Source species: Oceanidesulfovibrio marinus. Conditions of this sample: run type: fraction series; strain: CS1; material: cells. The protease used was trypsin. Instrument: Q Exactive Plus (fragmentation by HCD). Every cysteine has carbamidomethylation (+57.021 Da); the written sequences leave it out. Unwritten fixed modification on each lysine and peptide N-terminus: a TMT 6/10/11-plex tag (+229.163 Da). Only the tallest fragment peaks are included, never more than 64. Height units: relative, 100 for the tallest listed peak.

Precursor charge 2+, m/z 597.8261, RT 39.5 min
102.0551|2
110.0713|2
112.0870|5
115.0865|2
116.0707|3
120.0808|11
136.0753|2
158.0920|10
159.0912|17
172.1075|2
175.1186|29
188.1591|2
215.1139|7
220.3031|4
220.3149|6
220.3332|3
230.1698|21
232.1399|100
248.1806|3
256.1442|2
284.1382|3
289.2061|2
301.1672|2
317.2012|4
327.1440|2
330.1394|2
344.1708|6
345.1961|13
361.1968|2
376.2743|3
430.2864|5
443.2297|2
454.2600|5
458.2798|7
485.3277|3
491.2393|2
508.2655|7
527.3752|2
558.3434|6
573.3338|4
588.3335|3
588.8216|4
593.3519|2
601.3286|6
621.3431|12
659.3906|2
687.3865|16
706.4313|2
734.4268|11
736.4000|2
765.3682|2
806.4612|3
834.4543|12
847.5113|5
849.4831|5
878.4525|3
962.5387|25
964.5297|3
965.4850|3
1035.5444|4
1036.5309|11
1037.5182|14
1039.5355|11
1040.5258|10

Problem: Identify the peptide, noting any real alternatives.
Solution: SLQEFWR, 99%

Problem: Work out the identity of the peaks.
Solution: 175.1186 -> y1; 361.1968 -> y2; 508.2655 -> y3; 765.3682 -> y5; 878.4525 -> y6; 317.2012 -> b1; 430.2864 -> b2; 558.3434 -> b3; 687.3865 -> b4; 834.4543 -> b5; 158.0920 -> y1-NH3; 344.1708 -> y2-NH3; 491.2393 -> y3-NH3; 289.2061 -> a1; 659.3906 -> a4; 806.4612 -> a5; 588.8216 -> prec-H2O^2+; 102.0551 -> immonium E; 112.0870 -> immonium R-NH3; 120.0808 -> immonium F; 159.0912 -> immonium W; 230.1698 -> intact tag
Probably co-isolated: DLYLLDGR, charge 2, m/z 597.34; its peaks: 232.1399 -> y2; 458.2798 -> b2; 573.3338 -> y5; 621.3431 -> b3; 734.4268 -> b4; 736.4000 -> y6; 847.5113 -> b5; 849.4831 -> y7; 962.5387 -> b6